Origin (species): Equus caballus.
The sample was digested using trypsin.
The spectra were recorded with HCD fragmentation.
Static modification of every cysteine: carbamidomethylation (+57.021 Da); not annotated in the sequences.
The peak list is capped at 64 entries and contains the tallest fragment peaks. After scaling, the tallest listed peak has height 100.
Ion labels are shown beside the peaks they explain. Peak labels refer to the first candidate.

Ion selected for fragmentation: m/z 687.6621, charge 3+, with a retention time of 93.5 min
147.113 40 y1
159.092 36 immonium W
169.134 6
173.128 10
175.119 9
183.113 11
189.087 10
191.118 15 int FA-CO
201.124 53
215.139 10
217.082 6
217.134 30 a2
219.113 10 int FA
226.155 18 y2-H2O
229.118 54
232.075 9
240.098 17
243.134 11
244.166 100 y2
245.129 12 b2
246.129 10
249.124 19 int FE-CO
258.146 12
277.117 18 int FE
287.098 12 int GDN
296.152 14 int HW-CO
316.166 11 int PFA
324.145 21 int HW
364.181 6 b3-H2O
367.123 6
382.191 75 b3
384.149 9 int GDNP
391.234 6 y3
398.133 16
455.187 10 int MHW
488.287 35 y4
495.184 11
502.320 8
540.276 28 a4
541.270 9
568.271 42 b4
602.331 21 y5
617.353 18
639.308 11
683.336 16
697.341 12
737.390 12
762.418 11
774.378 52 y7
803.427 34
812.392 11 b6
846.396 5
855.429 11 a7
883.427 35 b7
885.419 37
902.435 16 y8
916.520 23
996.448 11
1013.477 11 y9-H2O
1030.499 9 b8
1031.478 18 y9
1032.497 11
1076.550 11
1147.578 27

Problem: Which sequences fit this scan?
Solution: LMHWPFAFEQGDNPFPK 99%

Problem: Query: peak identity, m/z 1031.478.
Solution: The ion y9 accounts for m/z 1031.478: the last 9 residues (EQGDNPFPK), charge 1+.

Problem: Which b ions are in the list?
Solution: b2, b3, b4, b6, b7 and b8.

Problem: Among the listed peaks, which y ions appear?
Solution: y1, y2, y3, y4, y5, y7, y8 and y9.